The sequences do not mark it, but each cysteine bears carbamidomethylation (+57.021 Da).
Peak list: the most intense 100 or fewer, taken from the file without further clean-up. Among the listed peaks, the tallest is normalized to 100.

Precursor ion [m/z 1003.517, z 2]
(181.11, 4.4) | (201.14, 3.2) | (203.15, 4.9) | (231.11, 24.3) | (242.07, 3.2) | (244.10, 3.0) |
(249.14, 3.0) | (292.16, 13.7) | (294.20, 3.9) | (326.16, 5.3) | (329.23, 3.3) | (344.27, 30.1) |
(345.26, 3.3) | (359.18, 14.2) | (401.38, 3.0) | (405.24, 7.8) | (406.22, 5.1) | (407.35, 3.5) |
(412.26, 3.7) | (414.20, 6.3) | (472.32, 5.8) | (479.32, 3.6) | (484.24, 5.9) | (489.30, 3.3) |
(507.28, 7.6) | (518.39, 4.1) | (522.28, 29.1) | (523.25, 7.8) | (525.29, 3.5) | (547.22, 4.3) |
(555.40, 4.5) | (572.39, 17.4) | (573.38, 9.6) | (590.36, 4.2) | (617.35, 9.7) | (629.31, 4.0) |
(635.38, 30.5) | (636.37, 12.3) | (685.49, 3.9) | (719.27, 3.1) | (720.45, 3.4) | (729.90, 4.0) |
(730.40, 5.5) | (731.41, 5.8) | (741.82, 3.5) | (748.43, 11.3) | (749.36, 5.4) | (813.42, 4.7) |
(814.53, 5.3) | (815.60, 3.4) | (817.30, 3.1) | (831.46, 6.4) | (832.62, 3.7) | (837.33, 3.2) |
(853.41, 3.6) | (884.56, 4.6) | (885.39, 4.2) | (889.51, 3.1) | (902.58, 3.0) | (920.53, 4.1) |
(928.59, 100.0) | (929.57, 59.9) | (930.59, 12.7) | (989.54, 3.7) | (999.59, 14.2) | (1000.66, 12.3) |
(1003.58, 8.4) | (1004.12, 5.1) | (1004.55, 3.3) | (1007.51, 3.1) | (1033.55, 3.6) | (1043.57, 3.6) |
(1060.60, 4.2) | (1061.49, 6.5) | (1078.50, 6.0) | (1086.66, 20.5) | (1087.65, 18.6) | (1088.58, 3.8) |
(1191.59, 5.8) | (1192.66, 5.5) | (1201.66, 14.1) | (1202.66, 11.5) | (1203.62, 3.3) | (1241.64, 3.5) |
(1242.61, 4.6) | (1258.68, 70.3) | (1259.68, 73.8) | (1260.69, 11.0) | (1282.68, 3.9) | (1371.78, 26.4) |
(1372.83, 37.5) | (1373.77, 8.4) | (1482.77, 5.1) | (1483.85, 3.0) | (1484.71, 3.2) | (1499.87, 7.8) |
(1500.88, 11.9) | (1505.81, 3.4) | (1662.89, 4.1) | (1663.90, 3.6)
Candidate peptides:
#1 TEIYQLGDSAPPVIYSRP (confidence 99%)
Calculated monoisotopic mass: 2005.0157 Da
Explained intensity: 59%
Bonds covered: 12 of 17
Protein: Uncharacterized protein (Nmar_0956, A9A2E1)
Position in protein: 118-135
Taxon: Nitrosopumilus maritimus
Fragment annotation: a2 (203.15), b2 (231.11), b3-H2O (326.16), b3 (344.27), y3 (359.18), a4 (479.32), b4-H2O (489.30), b4 (507.28), y4 (522.28), y4 13C (523.25), b5-H2O or y5-H2O (617.35), y5 or b5 (635.38), a6 (720.45), b6-H2O (730.40), b6-NH3 (731.41), b6 (748.43), b6 13C (749.36), y7-H2O (813.42), y7-NH3 (814.53), y7-NH3 13C (815.60), y7 (831.46), y7 13C (832.62), b8-H2O (902.58), b8 (920.53), y8 (928.59), y8 13C (929.57), b9-H2O (989.54), y9 (999.59), b9 (1007.51), b10-H2O (1060.60), b10-NH3 (1061.49), b10 (1078.50), y10 (1086.66), y11 (1201.66), y11 13C (1202.66), y12-NH3 (1241.64), y12 (1258.68), y13 (1371.78), y14-NH3 (1482.77), y14-NH3 13C (1483.85), b14 (1484.71), y14 (1499.87), y15 (1662.89), y15 13C (1663.90)

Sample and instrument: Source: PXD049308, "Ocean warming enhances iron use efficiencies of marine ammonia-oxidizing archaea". The sample material stems from Nitrosopumilus maritimus SCM1. Sample conditions: strain: SCM1; material: whole cells; medium: trace metal clean medium with 1 mM ammonia. Proteins were proteolysed with trypsin. Acquisition instrument: Orbitrap Fusion. Fragment m/z values are accurate only to about 0.5.